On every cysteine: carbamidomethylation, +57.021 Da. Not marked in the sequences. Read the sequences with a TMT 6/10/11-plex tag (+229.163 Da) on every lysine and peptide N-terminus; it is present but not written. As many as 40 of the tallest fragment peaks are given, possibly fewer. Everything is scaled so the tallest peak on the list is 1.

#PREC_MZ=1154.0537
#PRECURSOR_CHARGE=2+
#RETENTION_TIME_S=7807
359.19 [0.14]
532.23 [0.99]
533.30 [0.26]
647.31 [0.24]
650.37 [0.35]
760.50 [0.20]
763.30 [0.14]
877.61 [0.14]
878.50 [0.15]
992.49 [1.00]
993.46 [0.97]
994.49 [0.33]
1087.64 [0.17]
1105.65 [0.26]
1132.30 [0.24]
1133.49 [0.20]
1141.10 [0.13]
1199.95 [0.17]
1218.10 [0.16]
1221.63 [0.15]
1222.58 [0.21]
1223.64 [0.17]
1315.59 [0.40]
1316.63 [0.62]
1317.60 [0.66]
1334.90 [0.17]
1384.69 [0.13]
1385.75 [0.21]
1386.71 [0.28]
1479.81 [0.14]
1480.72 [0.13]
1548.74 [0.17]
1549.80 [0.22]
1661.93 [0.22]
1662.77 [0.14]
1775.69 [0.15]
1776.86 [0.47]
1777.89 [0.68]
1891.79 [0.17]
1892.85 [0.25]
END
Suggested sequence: EYQLNDSAAYYLN[Deamidated]DLER
Estimated confidence: almost certain, 98%
Mods: deamidation on N13
Elemental formula: C99[13C]4H152N23[15N]O36
Calculated mass: 2306.0906 Da
Precursor error: +1.0 ppm
Explained intensity: 36%
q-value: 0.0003
Protein's organism: Homo sapiens
Precursor neutral mass: 2306.093 Da
Order not shown by the fragments: Y2-Q3, S7-A9, D14-R17
Peak assignments: 992.49 -> b6, 532.23 -> y4, 1315.59 -> y11, 650.37 -> b3, 533.30 -> y4 iso1, 647.31 -> y5, 760.50 -> y6, 1221.63 -> b9, 1775.69 -> b13, 359.19 -> b1, 763.30 -> b4, 877.61 -> b5, 1384.69 -> b10

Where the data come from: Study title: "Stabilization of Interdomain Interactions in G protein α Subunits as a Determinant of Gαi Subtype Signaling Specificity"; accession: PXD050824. The biological material was derived from Homo sapiens. On-bead tryptic digestion of proximity-labeled proteins, TMT 11-plex labeling, high-pH reversed-phase fractionation into eight fractions; nanoLC C18 50 cm, Orbitrap Fusion with multinotch SPS-MS3 quantitation. Protease: trypsin. Precursors were fragmented using CID; instrument: Orbitrap Fusion. Fragment masses are of low resolution, good to about 0.5 m/z.